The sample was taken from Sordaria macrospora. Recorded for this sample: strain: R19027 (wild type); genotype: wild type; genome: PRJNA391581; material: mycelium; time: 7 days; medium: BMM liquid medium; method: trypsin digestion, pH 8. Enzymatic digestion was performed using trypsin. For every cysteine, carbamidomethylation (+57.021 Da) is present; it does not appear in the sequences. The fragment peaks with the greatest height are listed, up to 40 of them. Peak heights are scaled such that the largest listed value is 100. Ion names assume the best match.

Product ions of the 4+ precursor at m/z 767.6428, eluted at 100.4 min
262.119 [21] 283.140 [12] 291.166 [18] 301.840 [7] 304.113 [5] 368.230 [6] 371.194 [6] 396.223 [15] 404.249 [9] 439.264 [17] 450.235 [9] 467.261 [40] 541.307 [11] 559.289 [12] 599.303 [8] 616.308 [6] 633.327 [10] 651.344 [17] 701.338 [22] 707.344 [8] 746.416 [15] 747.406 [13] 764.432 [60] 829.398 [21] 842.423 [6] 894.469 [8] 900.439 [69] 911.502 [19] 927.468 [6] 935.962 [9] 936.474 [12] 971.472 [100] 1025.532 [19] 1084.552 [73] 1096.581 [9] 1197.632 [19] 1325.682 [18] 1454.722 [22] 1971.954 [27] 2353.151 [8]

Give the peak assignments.
  291.166 y3 +GSK
  404.249 y4 +I
  541.307 y5 +H
  701.338 y6 +C
  829.398 y7 +Q
  900.439 y8 +A
  971.472 y9 +A
  1084.552 y10 +L
  1325.682 y12 +QL
  1454.722 y13 +E
  935.962 y17 2+
  1971.954 y18 +T
  467.261 b5
  651.344 b7 +PS
  764.432 b8 +I
  911.502 b9 +F
  1025.532 b10 +N
  1096.581 b11 +A
  1197.632 b12 +T
  927.468 y17-NH3 2+
  450.235 b5-NH3
  633.327 b7-H2O
  746.416 b8-H2O
  747.406 b8-NH3
  894.469 b9-NH3
  439.264 a5
  262.119 internal-FN
  283.140 internal-PAN
  304.113 internal-STD
  371.194 internal-IEQ
  396.223 internal-PANL
  559.289 internal-PSIFN

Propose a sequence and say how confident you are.
APANLPSIFNATSTDIEQLLAAQCHIGSK, probability 0.95

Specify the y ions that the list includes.
y3, y4, y5, y6, y7, y8, y9, y10, y12, y13, y17 and y18.

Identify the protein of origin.
Small ribosomal subunit protein uS2 (RPS0, A0A8S8ZKC6), residues 2 to 30.